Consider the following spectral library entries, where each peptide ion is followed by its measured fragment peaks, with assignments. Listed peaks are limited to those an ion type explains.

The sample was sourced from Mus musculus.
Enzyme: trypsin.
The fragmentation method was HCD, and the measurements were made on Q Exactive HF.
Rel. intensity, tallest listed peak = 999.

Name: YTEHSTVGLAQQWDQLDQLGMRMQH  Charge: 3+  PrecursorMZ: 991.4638
(101.071,222) [imm. Q]
(110.072,657) [imm. H]
(136.076,171) [imm. Y]
(156.077,999) [y1]
(159.092,351) [imm. W]
(200.103,149) [internal-AQ]
(244.094,126) [internal-DQ]
(247.108,132) [b2-H2O]
(267.109,245) [y2-NH3]
(328.160,96) [internal-AQQ]
(415.179,131) [y3]
(430.174,132) [internal-QWD]
(492.231,227) [y8-NH3^2]
(500.744,122) [y8^2]
(503.227,204) [a4]
(531.215,229) [b4]
(571.276,196) [y4]
(618.252,193) [b5]
(670.317,137) [y11-NH3^2]
(678.826,100) [y11^2]
(701.293,180) [b6-H2O]
(702.310,195) [y5]
(719.303,136) [b6]
(759.336,799) [y6]
(800.355,301) [b7-H2O]
(818.367,342) [b7]
(829.380,179) [y13^2]
(855.404,104) [y7-NH3]
(860.411,107) [y22^3]
(872.423,362) [y7]
(875.395,180) [b8]
(884.895,106) [y14-NH3^2]
(983.450,257) [y8-NH3]
(985.453,137) [prec-H2O^3]
(988.469,387) [b9]
(1000.477,356) [y8]
(1059.513,336) [b10]
(1078.004,251) [y18^2]
(1115.505,594) [y9]
(1127.540,111) [y19^2]
(1169.551,154) [b11-H2O]
(1178.062,135) [y20^2]
(1187.576,211) [b11]
(1213.070,103) [y21-NH3^2]
(1221.582,195) [y21^2]
(1228.602,214) [y10]
(1315.625,224) [b12]
(1316.622,236) [b12 M+1]
(1356.649,202) [y11]
(1471.677,286) [y12]
(1657.734,118) [y13]
Estimated probability: 0.99

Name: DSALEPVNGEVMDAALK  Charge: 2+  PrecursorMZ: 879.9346
(102.055,61) [imm. E]
(129.102,179) [y1-H2O]
(130.086,103) [y1-NH3]
(147.113,262) [y1]
(157.134,57) [internal-AL-CO]
(169.133,132) [internal-PV-CO]
(185.056,110) [b2-H2O]
(185.129,101) [internal-AL]
(197.129,133) [internal-PV]
(203.066,76) [b2]
(243.134,173) [internal-LE]
(256.092,740) [b3-H2O]
(260.197,71) [y2]
(274.103,774) [b3]
(311.173,84) [internal-PVN]
(359.193,69) [a4]
(387.187,351) [b4]
(402.270,96) [y4]
(488.235,83) [a5]
(497.239,70) [internal-PVNGE]
(498.218,56) [b5-H2O]
(516.225,139) [b5]
(517.299,57) [y5]
(596.301,89) [internal-PVNGEV]
(622.321,306) [y12^2]
(648.338,101) [y6]
(747.401,112) [y7]
(933.468,195) [y9]
(1047.516,301) [y10]
(1146.582,105) [y11]
(1243.636,999) [y12]
(1354.676,76) [y13-H2O]
(1372.679,165) [y13]
Estimated probability: 0.99

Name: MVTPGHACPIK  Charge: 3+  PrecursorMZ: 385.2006
(104.053,227) [imm. M]
(110.072,999) [imm. H]
(129.102,498) [y1-H2O]
(130.086,378) [y1-NH3]
(147.113,451) [y1]
(203.121,336) [a2]
(231.117,52) [b2]
(326.171,173) [y6-NH3^2]
(334.682,61) [y6^2]
(363.188,52) [y7^2]
(411.719,191) [y8^2]
(460.255,42) [y4]
(462.245,61) [y9^2]
(466.187,71) [internal-PGHAC]
(531.298,60) [y5]
(676.322,42) [b7-H2O]
(725.379,72) [y7]
(822.429,90) [y8]
Estimated probability: 0.99

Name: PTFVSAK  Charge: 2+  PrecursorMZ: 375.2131
(120.081,188) [imm. F]
(129.102,466) [y1-H2O]
(130.086,260) [y1-NH3]
(147.113,460) [y1]
(159.077,43) [internal-SA]
(171.113,708) [a2]
(181.097,136) [b2-H2O]
(187.107,49) [internal-VS]
(199.107,314) [b2]
(200.139,56) [y2-H2O]
(218.150,218) [y2]
(219.150,136) [internal-FV-CO]
(221.129,145) [internal-TF-CO]
(231.113,27) [internal-TF-H2O]
(247.144,108) [internal-FV]
(249.123,327) [internal-TF]
(287.172,58) [y3-H2O]
(305.182,825) [y3]
(316.165,62) [internal-FVS-H2O]
(328.164,121) [b3-H2O]
(334.175,82) [internal-FVS]
(346.174,101) [b3]
(348.191,90) [internal-TFV]
(386.240,33) [y4-H2O]
(404.250,371) [y4]
(435.224,67) [internal-TFVS]
(445.244,55) [b4]
(514.261,26) [b5-H2O]
(533.306,31) [y5-H2O]
(551.319,665) [y5]
(634.354,82) [y6-H2O]
(652.366,999) [y6]
Estimated probability: 0.99